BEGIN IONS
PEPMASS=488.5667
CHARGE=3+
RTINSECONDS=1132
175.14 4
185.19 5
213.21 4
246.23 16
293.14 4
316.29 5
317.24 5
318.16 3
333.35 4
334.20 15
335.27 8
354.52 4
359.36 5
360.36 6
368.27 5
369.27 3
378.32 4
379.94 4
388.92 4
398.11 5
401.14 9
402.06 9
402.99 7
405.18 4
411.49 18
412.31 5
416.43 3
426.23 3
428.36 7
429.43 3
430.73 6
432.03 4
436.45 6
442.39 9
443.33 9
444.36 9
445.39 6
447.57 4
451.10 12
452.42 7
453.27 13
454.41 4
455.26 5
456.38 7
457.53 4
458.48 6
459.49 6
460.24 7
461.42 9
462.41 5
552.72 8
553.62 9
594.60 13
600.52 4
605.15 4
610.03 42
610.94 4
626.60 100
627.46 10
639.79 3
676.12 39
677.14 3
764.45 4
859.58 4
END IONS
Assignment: IVM[Oxidation]NC[Carbamidomethyl]PEKDDVK
Match confidence: 90%
Alternative assignments: none in contention
Mods: oxidation on M3 and carbamidomethylation on C5; Molecular formula: C60H102N16O22S2; Order taken from the database: M3-D10, V11-K12
Peak assignments:
  185.19 a2
  213.21 b2
  246.23 y2
  451.10 y11^3
  552.72 y9^2 or b9^2
  610.03 b10^2
  626.60 y10^2
  676.12 y11^2

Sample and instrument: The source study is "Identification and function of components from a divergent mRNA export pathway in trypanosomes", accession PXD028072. The sample was prepared from Trypanosoma cruzi Dm28c. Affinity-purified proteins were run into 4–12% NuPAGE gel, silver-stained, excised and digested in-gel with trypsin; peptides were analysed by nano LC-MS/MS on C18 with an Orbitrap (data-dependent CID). Sample details: strain: Dm28c; treatment: pull-down bait TceIF4AIII. The proteins underwent trypsin digestion. Source instrument: LTQ Orbitrap XL ETD. Fragment m/z values are accurate only to about 0.5.